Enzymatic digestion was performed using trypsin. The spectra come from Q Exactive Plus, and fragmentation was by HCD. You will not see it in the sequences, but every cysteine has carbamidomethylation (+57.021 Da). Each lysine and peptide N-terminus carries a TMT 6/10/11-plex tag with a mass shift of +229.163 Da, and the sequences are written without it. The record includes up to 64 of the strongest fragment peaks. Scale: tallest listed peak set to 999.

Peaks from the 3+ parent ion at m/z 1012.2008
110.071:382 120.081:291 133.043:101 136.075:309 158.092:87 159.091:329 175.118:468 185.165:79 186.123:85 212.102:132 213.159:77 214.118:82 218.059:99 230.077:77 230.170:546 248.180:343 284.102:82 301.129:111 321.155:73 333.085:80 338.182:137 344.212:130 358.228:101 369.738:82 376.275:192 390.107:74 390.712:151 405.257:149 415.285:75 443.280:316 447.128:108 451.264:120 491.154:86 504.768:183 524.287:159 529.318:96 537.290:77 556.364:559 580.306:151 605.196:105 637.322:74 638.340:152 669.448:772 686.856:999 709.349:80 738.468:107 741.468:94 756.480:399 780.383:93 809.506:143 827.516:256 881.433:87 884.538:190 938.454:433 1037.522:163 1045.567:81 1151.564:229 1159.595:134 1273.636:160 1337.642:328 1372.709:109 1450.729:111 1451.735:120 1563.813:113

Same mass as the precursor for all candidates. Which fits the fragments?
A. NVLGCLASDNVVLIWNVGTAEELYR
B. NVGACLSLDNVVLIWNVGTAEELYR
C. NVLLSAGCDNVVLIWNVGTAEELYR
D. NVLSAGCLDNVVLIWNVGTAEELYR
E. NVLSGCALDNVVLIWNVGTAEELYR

C = NVLLSAGCDNVVLIWNVGTAEELYR. b and y ions with a match: 19 for A, 18 for B, 23 for C, 19 for D and 19 for E.

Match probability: 0.99
Fragment annotation: 133.043 [immonium C(cam)]; 136.075 [immonium Y]; 158.092 [y1-NH3+]; 159.091 [immonium W]; 175.118 [y1+]; 185.165 [int. VL-CO]; 186.123 [int. NV-CO]; 213.159 [int. VL]; 214.118 [int. NV]; 218.059 [int. GC]; 230.077 [int. DN]; 230.170 [intact tag]; 301.129 [int. WN]; 321.155 [y2-NH3+]; 333.085 [int. GCD]; 338.182 [y2+]; 344.212 [b1+]; 390.107 [int. CDN]; 415.285 [a2+]; 443.280 [b2+]; 447.128 [int. GCDN]; 451.264 [y3+]; 556.364 [b3+]; 580.306 [y4+]; 669.448 [b4+]; 709.349 [y5+]; 738.468 [b5-H2O+]; 756.480 [b5+]; 780.383 [y6+]; 809.506 [b6-H2O+]; 827.516 [b6+]; 881.433 [y7+]; 884.538 [b7+]; 938.454 [y8+]; 1037.522 [y9+]; 1151.564 [y10+]; 1159.595 [b9+]; 1273.636 [b10+]; 1337.642 [y11+]; 1372.709 [b11+]; 1450.729 [y12+]; 1451.735 [y12+ 13C]; 1563.813 [y13+]